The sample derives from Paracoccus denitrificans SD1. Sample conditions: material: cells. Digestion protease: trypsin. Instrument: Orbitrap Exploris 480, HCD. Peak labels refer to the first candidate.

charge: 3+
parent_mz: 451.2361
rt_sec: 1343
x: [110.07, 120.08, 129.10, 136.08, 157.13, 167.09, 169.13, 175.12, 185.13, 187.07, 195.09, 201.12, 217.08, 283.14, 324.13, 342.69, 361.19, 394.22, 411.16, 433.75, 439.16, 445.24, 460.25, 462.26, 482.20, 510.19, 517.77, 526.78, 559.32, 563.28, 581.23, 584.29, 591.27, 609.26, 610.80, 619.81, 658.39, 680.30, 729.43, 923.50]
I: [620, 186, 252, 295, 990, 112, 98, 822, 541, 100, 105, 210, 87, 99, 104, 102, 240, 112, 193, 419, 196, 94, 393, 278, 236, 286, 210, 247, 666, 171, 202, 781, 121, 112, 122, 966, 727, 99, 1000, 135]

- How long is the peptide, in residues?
  Residue count: 13.

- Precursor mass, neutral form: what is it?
  Computed: 1350.686 Da. Method: (m/z − 1.00728) × 3.

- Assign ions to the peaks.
  y1 175.12, y3 361.19, y4 460.25, y5 559.32, y6 658.39, y7 729.43, y8++ 433.75, y9 923.50, y9++ 462.26, y10++ 526.78, y11++ 584.29, y12++ 619.81, b2 185.13, y10-H2O++ 517.77, y12-H2O++ 610.80, a2 157.13, precursor-H2O+++ 445.24, int GH-CO 167.09, int AD 187.07, int GH 195.09, int EGH 324.13, int DEGH 439.16, H immonium 110.07

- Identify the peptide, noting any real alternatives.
  LADEGHAVVVADR, firm, 99%

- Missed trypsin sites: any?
  There are none.